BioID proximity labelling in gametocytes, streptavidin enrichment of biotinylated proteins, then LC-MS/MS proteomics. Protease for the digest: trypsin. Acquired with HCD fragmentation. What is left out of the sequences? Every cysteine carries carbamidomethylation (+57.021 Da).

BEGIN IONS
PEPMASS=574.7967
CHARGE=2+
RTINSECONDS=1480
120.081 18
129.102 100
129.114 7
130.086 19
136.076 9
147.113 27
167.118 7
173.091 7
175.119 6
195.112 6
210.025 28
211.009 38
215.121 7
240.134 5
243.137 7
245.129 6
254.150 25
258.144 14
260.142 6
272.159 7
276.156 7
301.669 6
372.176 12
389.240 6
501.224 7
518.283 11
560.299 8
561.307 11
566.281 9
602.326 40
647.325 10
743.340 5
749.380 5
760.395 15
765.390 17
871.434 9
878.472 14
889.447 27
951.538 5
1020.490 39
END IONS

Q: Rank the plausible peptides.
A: KMELEELEK
Reliability: 99%

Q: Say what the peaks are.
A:
129.102 y1-H2O
130.086 y1-NH3
147.113 y1
258.144 y2-H2O
260.142 b2
276.156 y2
372.176 internal ELE
389.240 y3
518.283 y4
566.281 precursor-NH3(2+)
647.325 y5
871.434 y7-H2O
889.447 y7
1020.490 y8
Further peaks fit a co-eluting peptide: ATVLYPATTGR (2+), giving b2 173.091, y1 175.119, b3 272.159, y6 602.326, y7 765.390, y8 878.472